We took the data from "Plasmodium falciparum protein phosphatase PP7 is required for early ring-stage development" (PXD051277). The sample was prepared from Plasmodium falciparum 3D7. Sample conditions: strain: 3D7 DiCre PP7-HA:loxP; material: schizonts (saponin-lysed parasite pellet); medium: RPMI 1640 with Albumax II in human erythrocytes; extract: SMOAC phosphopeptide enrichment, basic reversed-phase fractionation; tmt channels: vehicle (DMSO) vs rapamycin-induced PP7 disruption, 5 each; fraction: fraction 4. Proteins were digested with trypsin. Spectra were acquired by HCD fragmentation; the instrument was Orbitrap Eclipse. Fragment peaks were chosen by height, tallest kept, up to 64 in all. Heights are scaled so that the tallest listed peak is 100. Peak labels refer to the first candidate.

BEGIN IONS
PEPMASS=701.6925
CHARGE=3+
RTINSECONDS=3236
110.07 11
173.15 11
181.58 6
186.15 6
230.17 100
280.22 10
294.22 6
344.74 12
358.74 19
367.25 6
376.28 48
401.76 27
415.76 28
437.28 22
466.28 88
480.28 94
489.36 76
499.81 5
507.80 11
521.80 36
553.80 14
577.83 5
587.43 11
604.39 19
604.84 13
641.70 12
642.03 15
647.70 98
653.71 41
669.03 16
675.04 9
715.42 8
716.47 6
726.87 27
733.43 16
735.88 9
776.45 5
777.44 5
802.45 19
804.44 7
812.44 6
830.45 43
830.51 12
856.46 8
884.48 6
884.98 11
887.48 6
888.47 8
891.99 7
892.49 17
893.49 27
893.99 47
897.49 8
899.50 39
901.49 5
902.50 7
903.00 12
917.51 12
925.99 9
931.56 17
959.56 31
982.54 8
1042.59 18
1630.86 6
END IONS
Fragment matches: 230.17 (tag ion), 294.22 (b1++), 358.74 (b2++), 376.28 (y1), 415.76 (b3++), 480.28 (b4++), 489.36 (y2), 553.80 (b5++), 587.43 (b1), 604.39 (y3), 669.03 (prec-H3PO4+++), 715.42 (y4-H2O), 716.47 (b2), 733.43 (y4), 802.45 (y5-H3PO4), 830.51 (b3), 899.50 (y6-H3PO4), 931.56 (a4), 959.56 (b4), 1042.59 (b5-CH4SO)
Likeliest peptide: [+229.1629]-K[+229.1629]ENEM[+15.9949]PS[+79.9663]EDLK[+229.1629]
Reliability: almost certain, 99%
PTMs: a TMT 6/10/11-plex tag on the N-terminus, a TMT 6/10/11-plex tag on K1, oxidation on M5, phosphorylation on S7 and a TMT 6/10/11-plex tag on K11 | Theoretical neutral mass: 2102.0575 Da | Matched intensity: 44% | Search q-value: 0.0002 | Protein's organism: Plasmodium falciparum | Measured neutral mass: 2102.056 Da | Residues the ladder does not order: P6-S7